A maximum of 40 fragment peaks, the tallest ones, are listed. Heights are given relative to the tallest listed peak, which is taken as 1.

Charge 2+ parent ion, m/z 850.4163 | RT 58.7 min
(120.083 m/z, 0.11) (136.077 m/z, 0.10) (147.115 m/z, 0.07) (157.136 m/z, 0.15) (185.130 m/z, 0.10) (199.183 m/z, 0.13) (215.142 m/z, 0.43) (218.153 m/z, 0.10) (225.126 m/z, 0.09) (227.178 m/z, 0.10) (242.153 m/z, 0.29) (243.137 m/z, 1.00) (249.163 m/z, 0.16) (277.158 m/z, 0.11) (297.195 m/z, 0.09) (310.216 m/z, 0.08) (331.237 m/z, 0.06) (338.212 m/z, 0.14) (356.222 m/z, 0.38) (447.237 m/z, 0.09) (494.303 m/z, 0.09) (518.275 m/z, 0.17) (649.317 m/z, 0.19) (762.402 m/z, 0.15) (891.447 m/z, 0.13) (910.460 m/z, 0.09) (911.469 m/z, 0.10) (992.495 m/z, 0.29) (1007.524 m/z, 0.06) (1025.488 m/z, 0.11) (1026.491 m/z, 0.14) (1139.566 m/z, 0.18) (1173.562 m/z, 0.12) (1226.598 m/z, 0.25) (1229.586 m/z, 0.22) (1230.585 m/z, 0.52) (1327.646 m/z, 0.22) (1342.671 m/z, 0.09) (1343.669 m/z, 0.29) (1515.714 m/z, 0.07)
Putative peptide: ALGMTSFTELMANTGR
Assignment confidence: 0.90
PTMs: none
Chemical formula: C71H118N20O24S2
Precursor mass error: +6.5 ppm
Source protein: GntR family transcriptional regulator (C122C_1406, A0A9Q3XSM2)
Position in protein: 80-95
Order not fixed by the main ion series: A1-L2, N13-R16
Ion assignments: 120.083 is imm F, 157.136 is a2, 185.130 is b2, 242.153 is b3, 447.237 is y4, 518.275 is y5, 649.317 is y6, 762.402 is y7, 891.447 is y8, 992.495 is y9, 1139.566 is y10, 1226.598 is y11, 1327.646 is y12, 1515.714 is y14
Another precursor seems to contribute: ELILGFDSAEEYIAK/2 at m/z 849.45, with 147.115 is y1, 218.153 is y2, 243.137 is b2, 331.237 is y3, 356.222 is b3, 494.303 is y4, 910.460 is y8, 1025.488 is y9, 1229.586 is y11, 1342.671 is y12

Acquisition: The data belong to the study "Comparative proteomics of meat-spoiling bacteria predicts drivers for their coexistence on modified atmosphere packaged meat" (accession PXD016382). Conditions of this sample: material: bacterial cells; medium: meat simulation medium; time: exponential growth phase. The proteins underwent trypsin digestion. Peptides were fragmented with HCD and the spectra were recorded on Q Exactive HF-X.